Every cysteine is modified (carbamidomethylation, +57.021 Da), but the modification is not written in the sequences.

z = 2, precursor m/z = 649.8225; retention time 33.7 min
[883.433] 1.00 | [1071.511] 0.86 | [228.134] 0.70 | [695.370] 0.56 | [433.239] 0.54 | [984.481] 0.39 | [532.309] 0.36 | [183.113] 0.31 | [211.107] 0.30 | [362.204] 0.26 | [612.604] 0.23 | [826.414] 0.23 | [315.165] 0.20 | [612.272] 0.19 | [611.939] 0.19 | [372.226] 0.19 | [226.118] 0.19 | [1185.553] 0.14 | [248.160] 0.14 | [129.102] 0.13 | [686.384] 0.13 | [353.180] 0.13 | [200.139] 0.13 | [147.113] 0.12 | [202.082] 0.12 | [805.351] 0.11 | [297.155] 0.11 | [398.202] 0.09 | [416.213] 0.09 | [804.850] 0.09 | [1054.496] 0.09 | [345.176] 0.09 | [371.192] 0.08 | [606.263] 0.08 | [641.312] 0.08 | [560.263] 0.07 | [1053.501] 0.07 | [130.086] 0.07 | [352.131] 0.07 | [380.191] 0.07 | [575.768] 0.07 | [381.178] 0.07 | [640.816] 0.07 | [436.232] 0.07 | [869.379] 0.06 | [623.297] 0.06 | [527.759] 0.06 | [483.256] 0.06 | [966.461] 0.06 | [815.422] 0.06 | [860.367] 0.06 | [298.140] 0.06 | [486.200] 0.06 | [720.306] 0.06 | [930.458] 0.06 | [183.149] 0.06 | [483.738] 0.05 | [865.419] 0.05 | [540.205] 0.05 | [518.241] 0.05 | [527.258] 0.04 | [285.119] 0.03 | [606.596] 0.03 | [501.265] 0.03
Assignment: LNSTGMYVANTK, 0.99
Mass error: -2.5 ppm | Explained intensity: 70% | Backbone bonds with an ion: 11 of 11 | From protein: E3 ubiquitin-protein ligase UBR4 (UBR4, Q5T4S7) | Location: 2321-2332 | Taxon: Homo sapiens | Precursor neutral mass: 1297.630 Da | Order not fixed by the main ion series: none
Fragment matches: 147.113 (y1) | 248.160 (y2) | 362.204 (y3) | 433.239 (y4) | 532.309 (y5) | 695.370 (y6) | 826.414 (y7) | 883.433 (y8) | 984.481 (y9) | 1071.511 (y10) | 1185.553 (y11) | 228.134 (b2) | 315.165 (b3) | 416.213 (b4) | 129.102 (y1-18) | 130.086 (y1-17) | 345.176 (y3-17) | 865.419 (y8-18) | 966.461 (y9-18) | 483.738 (y9-18(2+)) | 1053.501 (y10-18) | 527.258 (y10-18(2+)) | 211.107 (b2-17) | 297.155 (b3-18) | 298.140 (b3-17) | 398.202 (b4-18) | 200.139 (a2) | 640.816 (precursor-18(2+)) | 641.312 (precursor-17(2+)) | 202.082 (int NS) | 352.131 (int GMY) | 1054.496 (y10-18 iso1)
Apparently also in the isolation window: LPQMETEGMDEGKEPQK/3 at m/z 649.63, with 372.226 (y3) | 501.265 (y4) | 686.384 (y6) | 815.422 (y7) | 930.458 (y8)

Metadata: The specimen is from Homo sapiens. The digesting enzyme was trypsin. Method used for fragmentation: HCD.